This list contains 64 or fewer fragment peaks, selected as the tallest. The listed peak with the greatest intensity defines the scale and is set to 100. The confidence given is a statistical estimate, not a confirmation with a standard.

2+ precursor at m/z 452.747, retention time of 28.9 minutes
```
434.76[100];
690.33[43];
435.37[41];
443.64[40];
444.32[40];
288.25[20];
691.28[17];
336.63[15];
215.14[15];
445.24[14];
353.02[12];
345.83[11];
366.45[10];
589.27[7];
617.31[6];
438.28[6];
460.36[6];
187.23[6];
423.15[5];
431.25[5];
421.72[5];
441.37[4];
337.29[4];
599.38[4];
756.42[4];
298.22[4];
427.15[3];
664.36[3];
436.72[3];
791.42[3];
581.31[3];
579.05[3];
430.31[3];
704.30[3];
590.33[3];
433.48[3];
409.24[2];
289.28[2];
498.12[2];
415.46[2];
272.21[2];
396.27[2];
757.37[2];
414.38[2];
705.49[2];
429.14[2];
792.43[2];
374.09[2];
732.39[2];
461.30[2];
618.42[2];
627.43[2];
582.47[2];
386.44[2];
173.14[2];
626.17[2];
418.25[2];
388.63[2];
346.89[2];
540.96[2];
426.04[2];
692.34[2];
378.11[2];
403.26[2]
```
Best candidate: LTTEGDLR, 75% or ITTEGDLR, 20%
Precursor neutral mass: 903.479 Da
Ion assignments (first sequence): 187.23 is a(2); 215.14 is b(2); 288.25 is y(2) or a(3); 298.22 is b(3)-H2O; 336.63 is y(6)-H2O++; 345.83 is y(6)++; 403.26 is y(3); 427.15 is b(4)-H2O; 443.64 is p-H2O++; 445.24 is b(4); 460.36 is y(4); 461.30 is y(4) 13C; 617.31 is b(6); 618.42 is b(6) 13C; 690.33 is y(6); 691.28 is y(6) 13C; 791.42 is y(7)

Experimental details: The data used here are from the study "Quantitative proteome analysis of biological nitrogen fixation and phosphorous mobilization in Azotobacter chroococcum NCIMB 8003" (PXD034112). Sample conditions: organism: Azotobacter chroococcum; strain: NCIMB 8003; material: cells. The proteins were cleaved with trypsin. Precursors were fragmented using CID; instrument: Orbitrap Fusion. MS2 resolution: low (0.5 m/z tolerance).